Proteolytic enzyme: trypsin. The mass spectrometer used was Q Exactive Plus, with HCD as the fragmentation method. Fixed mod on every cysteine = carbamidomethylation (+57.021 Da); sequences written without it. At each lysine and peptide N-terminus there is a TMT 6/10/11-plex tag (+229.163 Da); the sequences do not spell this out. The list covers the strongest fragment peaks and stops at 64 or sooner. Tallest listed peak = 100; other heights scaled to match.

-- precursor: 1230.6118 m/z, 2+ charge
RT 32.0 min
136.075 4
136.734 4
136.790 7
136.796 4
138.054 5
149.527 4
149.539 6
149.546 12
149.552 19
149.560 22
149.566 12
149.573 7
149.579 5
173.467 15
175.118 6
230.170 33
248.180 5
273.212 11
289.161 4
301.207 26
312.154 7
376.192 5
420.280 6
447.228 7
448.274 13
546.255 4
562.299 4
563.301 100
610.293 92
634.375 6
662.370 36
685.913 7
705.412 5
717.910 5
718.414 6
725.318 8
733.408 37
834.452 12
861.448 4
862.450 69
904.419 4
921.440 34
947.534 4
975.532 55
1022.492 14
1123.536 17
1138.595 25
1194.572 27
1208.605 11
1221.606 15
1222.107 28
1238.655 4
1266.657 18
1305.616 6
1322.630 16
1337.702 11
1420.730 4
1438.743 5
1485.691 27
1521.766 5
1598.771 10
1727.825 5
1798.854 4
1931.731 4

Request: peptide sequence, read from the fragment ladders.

The neutral mass of the precursor (m/z 1230.6118, 2+) is 2459.209 Da.

For the y series, read from the C-terminus and start from water plus a proton (19.018):
y1 175.118: +156.100 = R
y(n) 289.161: +114.043 = perhaps N, or G + G
y(n) 376.192: +87.031 = S
y(n) 447.228: +71.036 = A
y(n) 610.293: +163.065 = Y
y(n) 725.318: +115.025 = D
y(n) 921.440: +196.122 = a gap that may be P + V (this step gives no order)
y(n) 1022.492: +101.052 = T
y(n) 1123.536: +101.044 = T
y(n) 1194.572: +71.036 = A
y(n) 1322.630: +128.058 = Q
y(n) 1485.691: +163.061 = Y
y(n) 1598.771: +113.080 = L/I
y(n) 1727.825: +129.054 = E
y(n) 1798.854: +71.029 = A
Last y ion to MH+: 661.36 = unidentified residues

Stepping through the b ions from the N-terminus, beginning from a proton (1.007):
b1 301.207: +300.200 = A with the terminal +229.16
b2 448.274: +147.067 = F
b3 563.301: +115.027 = D
b4 662.370: +99.069 = V
b5 733.408: +71.038 = A
b6 862.450: +129.042 = E
b7 975.532: +113.082 = L/I
b8 1138.595: +163.063 = Y
b9 1266.657: +128.062 = Q
b10 1337.702: +71.045 = A
b11 1438.743: +101.041 = T

Together the steps give AFDVAELYQATT[196.122]DYAS[114.043]R, with each open stretch written as its mass. L is written for L/I.

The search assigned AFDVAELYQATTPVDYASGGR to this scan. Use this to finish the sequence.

PV weighs 196.121, for the gap of 196.122.
GG weighs 114.043, for the gap of 114.043.
Peptide mass: 2459.217 Da (calculated).

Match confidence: almost certain
Fragment annotation: 175.118 y1, 289.161 y3, 376.192 y4, 447.228 y5, 610.293 y6, 725.318 y7, 921.440 y9, 1022.492 y10, 1123.536 y11, 1194.572 y12, 1322.630 y13, 1485.691 y14, 1598.771 y15, 1727.825 y16, 1798.854 y17, 301.207 b1, 448.274 b2, 563.301 b3, 662.370 b4, 733.408 b5, 862.450 b6, 975.532 b7, 1138.595 b8, 1266.657 b9, 1337.702 b10, 1438.743 b11, 904.419 y9-NH3, 1420.730 b11-H2O, 1521.766 b12-H2O, 273.212 a1, 420.280 a2, 634.375 a4, 705.412 a5, 834.452 a6, 947.534 a7, 1238.655 a9, 1221.606 precursor-H2O++, 1222.107 precursor-NH3++, 312.154 internal PVD, 546.255 internal PVDYA, 136.075 imm(Y), 230.170 whole tag